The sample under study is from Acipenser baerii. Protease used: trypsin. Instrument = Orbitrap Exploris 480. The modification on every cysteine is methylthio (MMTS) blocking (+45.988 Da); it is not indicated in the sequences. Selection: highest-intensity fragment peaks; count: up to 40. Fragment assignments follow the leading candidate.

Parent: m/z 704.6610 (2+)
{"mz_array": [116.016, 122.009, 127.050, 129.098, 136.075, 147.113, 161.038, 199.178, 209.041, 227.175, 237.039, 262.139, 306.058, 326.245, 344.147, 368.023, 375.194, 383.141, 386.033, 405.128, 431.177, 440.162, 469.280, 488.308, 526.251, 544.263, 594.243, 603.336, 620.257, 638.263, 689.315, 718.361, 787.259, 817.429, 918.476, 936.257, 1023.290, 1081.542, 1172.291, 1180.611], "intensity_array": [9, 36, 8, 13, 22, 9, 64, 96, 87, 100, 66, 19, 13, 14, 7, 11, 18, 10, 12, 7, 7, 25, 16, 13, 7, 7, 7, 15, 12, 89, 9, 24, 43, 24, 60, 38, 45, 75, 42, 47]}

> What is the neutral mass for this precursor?
Taking the proton mass 1.00728 off the m/z and then multiplying by 2 gives 1407.307 Da.

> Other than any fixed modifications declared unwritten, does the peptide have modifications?
Negative.

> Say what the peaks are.
y_1 147.113, y_3 383.141, y_4 440.162, y_6 638.263, y_7 787.259, y_8 936.257, y_9 1023.290, y_10 1172.291, b_3 386.033, y_6-H2O 620.257, b_3-H2O 368.023, a_2 209.041, internal-CPTG 405.128

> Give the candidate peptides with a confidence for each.
SCCSCCPTGCSK, firm, 99%
Probably co-isolated: LLVYTVDDLIDK [z=2] - b_2 227.175, y_2 262.139, b_3 326.245, y_4 488.308, y_5 603.336, y_6 718.361, y_7 817.429, y_8 918.476, y_9 1081.542, y_10 1180.611